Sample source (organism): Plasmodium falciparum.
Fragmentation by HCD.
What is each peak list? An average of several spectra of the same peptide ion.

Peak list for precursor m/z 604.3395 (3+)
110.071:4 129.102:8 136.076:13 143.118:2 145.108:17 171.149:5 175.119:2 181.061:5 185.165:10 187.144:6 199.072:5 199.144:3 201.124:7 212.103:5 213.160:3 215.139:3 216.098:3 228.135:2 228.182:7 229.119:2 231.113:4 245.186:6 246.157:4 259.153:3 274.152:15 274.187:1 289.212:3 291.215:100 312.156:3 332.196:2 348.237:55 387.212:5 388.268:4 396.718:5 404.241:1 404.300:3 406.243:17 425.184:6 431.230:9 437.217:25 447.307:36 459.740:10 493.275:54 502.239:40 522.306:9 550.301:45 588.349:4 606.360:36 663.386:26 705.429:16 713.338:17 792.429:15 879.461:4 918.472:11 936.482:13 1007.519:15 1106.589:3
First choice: [iTRAQ4plex]-EYILESGAVVLSDK[iTRAQ4plex]
Conf.: 0.99
Lower-ranked matches: none found
PTMs: an iTRAQ 4-plex tag on the N-terminus and an iTRAQ 4-plex tag on K14
Formula: C76[13C]6H135N17[15N]2O26
Theoretical neutral mass: 1809.9968 Da
Intensity explained: 65%
Order not shown by the fragments: none
Fragment assignments: immonium Y 136.076; tag ion 145.108; internal VV-CO 171.149; internal VL-CO 185.165; internal VV 199.144; internal LS 201.124; internal VL 213.160; internal SGA 216.098; internal GAV 228.135; a1 246.157; b1 274.152; y1-NH3 274.187; y1 291.215; y2 406.243; b2 437.217; y3 493.275; a3 522.306; b3 550.301; y4-H2O 588.349; y4 606.360; b4 663.386; y5 705.429; b5 792.429; b6 879.461; b7-H2O 918.472; b7 936.482; b8 1007.519; b9 1106.589